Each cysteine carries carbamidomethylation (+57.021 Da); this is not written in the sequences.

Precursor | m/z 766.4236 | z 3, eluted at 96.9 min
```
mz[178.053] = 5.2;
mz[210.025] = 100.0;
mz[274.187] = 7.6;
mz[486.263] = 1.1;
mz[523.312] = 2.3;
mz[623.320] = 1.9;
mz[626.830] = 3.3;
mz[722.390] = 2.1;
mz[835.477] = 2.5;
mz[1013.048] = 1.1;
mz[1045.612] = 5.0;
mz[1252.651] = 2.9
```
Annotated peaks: {"274.187": "y2 +VR", "486.263": "y4 +PD", "623.320": "y5 +H", "722.390": "y6 +V", "835.477": "y7 +I", "1045.612": "y9 +PI", "523.312": "y9^2", "1252.651": "b13", "626.830": "b13^2"}
Best hit: SLTGPKAPDKAADPIIVHPDVR, fairly confident, 90%
Mods: none
Theoretical neutral mass: 2296.2539 Da
Share of listed intensity explained: 21%
Bonds covered: 6 of 21
Protein match: 3-methylmercaptopropionyl-CoA dehydrogenase (PP_0368, Q88QW6)
Position in protein: 326-347
Organism: Pseudomonas putida
Order taken from the database: S1-D13, P14-I15, P19-D20, V21-R22

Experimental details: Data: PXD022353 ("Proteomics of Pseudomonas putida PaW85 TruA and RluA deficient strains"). This one is from Pseudomonas putida KT2440. Sample details: strain: PaW85 (KT2440 isogenic); material: whole cells; genotype: truA deletion; medium: M9 glucose + casamino acids; time: mid-log phase. Peptides were produced with trypsin as the protease. Tandem mass spectra were obtained on LTQ Orbitrap XL.